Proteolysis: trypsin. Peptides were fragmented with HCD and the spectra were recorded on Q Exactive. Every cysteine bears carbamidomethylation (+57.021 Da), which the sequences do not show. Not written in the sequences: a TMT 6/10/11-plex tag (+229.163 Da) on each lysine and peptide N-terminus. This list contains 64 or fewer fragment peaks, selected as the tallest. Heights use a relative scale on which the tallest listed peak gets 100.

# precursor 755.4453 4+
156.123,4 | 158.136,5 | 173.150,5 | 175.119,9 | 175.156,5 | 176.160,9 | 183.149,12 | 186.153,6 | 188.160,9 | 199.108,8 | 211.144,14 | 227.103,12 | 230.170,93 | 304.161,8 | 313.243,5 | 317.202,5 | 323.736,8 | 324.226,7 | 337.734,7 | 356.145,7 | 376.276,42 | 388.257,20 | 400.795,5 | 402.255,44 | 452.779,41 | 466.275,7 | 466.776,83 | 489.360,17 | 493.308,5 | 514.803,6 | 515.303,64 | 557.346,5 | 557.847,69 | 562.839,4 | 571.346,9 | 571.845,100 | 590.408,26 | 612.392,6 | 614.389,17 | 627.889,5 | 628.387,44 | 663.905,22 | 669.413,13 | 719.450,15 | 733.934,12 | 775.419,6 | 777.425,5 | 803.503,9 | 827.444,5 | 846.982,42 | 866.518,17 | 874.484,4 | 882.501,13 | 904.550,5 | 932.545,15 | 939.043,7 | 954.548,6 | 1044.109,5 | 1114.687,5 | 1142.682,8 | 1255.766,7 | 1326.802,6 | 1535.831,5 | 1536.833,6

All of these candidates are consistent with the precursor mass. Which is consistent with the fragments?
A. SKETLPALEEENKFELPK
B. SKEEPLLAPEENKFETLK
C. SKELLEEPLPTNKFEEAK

Choice B (SKEEPLLAPEENKFETLK). The number of matched b and y ions is 9 for A, 25 for B and 6 for C.

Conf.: 99%
Ions assigned:
183.149: int PL-CO
199.108: int EP-CO
211.144: int PL
227.103: int EP
230.170: cleaved tag
317.202: b1
324.226: int PLL
337.734: b2++
356.145: int EEP
376.276: y1
402.255: b3++
466.776: b4++
489.360: y2
515.303: b5++
562.839: b6-H2O++
571.845: b6++
590.408: y3
612.392: y6++
628.387: b7++
663.905: b8++
669.413: y7++
719.450: y4
733.934: y8++
803.503: b3
827.444: int PEENK
846.982: y10++
866.518: y5
882.501: y11++
904.550: a4
932.545: b4
939.043: y12++
1044.109: y14++
1114.687: a6
1142.682: b6
1255.766: b7
1326.802: b8